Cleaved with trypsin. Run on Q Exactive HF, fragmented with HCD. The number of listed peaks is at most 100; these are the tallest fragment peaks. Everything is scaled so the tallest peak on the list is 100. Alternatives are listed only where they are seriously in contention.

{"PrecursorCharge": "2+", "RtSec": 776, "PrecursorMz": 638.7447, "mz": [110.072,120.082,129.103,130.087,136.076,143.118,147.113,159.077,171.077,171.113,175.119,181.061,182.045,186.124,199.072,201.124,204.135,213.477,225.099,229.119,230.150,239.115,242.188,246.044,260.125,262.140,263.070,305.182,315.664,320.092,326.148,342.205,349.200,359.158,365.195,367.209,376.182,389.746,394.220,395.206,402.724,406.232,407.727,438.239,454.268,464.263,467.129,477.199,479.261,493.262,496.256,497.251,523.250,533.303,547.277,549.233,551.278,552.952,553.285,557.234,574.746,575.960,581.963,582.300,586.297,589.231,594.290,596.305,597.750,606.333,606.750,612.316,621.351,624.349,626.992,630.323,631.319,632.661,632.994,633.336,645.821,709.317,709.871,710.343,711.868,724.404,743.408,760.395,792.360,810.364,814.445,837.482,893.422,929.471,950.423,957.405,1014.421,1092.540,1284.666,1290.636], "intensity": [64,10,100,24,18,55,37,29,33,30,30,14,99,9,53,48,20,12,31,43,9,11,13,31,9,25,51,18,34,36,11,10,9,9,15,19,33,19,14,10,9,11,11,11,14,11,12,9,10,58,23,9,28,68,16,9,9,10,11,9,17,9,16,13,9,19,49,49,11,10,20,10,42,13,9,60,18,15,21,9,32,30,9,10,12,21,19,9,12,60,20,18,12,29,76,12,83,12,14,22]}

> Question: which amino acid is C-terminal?
K = lysine.

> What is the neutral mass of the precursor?
The calculation (m/z − 1.00728) × 2 returns 1275.475 Da.

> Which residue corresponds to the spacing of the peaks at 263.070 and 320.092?
Measured gap 57.022 versus residue mass 57.021: a match to glycine (G).

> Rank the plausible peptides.
1) DM(+15.99)GM(+15.99)TDAFNDK, 99%

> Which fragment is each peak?
120.082  imm. F
129.103  y(1)-H2O
130.087  y(1)-NH3
147.113  y(1)
199.072  b(2)-CH4SO
262.140  y(2)
263.070  b(2)
320.092  b(3)
359.158  y(3)-NH3
376.182  y(3)
467.129  b(4)
523.250  y(4)
594.290  y(5)
606.750  prec-CH4SO²⁺
709.317  y(6)
792.360  y(7)-H2O
810.364  y(7)
950.423  y(9)-CH4SO
957.405  y(8)
1014.421  y(9)

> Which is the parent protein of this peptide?
Alpha-1-antitrypsin precursor (serpina1, Q5SPJ4), residues 341 to 351.

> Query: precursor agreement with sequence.
The computed m/z is 638.7447; the error is therefore +0.1 ppm.

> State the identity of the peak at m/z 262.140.
The ion observed at m/z 262.140 is y(2). It represents the last 2 residues (DK), charge 1+.